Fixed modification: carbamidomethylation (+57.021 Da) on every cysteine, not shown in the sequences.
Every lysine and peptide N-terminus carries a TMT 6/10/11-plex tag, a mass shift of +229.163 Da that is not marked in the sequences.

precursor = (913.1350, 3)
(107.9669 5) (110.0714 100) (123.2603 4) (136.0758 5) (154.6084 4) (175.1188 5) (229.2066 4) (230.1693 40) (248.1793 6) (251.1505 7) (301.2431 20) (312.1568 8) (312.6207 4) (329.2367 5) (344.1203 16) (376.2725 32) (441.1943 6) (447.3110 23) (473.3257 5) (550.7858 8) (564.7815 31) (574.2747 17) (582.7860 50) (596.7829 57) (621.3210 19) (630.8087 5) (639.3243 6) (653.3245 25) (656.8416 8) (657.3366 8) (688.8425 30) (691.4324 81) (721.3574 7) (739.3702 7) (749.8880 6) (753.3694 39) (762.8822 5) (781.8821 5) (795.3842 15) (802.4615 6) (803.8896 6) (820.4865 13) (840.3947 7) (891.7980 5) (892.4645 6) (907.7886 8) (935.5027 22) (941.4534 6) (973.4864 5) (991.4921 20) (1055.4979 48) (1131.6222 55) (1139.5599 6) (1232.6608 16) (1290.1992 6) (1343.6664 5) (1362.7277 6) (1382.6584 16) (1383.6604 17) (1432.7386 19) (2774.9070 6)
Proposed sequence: VM[Oxidation]SNYTNHLAETPVDEPFAK
Estimated confidence: almost certain, 99%
Modified residues: oxidation on M2 | Elemental formula: C116[13C]8H191N27[15N]2O38S | Calculated mass: 2736.3835 Da | Explained intensity: 67% | Precursor neutral mass: 2736.383 Da
Fragment ions:
(107.9669 5) [unassigned] (110.0714 100) [immonium H] (123.2603 4) [unassigned] (136.0758 5) [immonium Y] (154.6084 4) [unassigned] (175.1188 5) [unassigned] (229.2066 4) [unassigned] (230.1693 40) [cleaved tag] (248.1793 6) [unassigned] (251.1505 7) [int. HL] (301.2431 20) [a1] (312.1568 8) [int. PVD] (312.6207 4) [unassigned] (329.2367 5) [b1] (344.1203 16) [unassigned] (376.2725 32) [y1] (441.1943 6) [int. PVDE] (447.3110 23) [y2] (473.3257 5) [unassigned] (550.7858 8) [unassigned] (564.7815 31) [unassigned] (574.2747 17) [unassigned] (582.7860 50) [unassigned] (596.7829 57) [b8++] (621.3210 19) [unassigned] (630.8087 5) [unassigned] (639.3243 6) [unassigned] (653.3245 25) [b9++] (656.8416 8) [unassigned] (657.3366 8) [unassigned] (688.8425 30) [b10++] (691.4324 81) [y4] (721.3574 7) [unassigned] (739.3702 7) [unassigned] (749.8880 6) [unassigned] (753.3694 39) [b11++] (762.8822 5) [unassigned] (781.8821 5) [unassigned] (795.3842 15) [b12-NH3++] (802.4615 6) [y5-H2O] (803.8896 6) [b12++] (820.4865 13) [y5] (840.3947 7) [unassigned] (891.7980 5) [prec-CH4SO+++] (892.4645 6) [unassigned] (907.7886 8) [unassigned] (935.5027 22) [y6] (941.4534 6) [b6] (973.4864 5) [unassigned] (991.4921 20) [unassigned] (1055.4979 48) [b7] (1131.6222 55) [y8] (1139.5599 6) [unassigned] (1232.6608 16) [y9] (1290.1992 6) [unassigned] (1343.6664 5) [unassigned] (1362.7277 6) [unassigned] (1382.6584 16) [unassigned] (1383.6604 17) [unassigned] (1432.7386 19) [y11] (2774.9070 6) [unassigned]

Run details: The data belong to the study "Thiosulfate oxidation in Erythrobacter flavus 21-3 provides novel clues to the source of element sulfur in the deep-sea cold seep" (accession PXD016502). Organism of origin: Qipengyuania flava. Protease for the digest: trypsin. Fragmentation: HCD; instrument: Q Exactive Plus.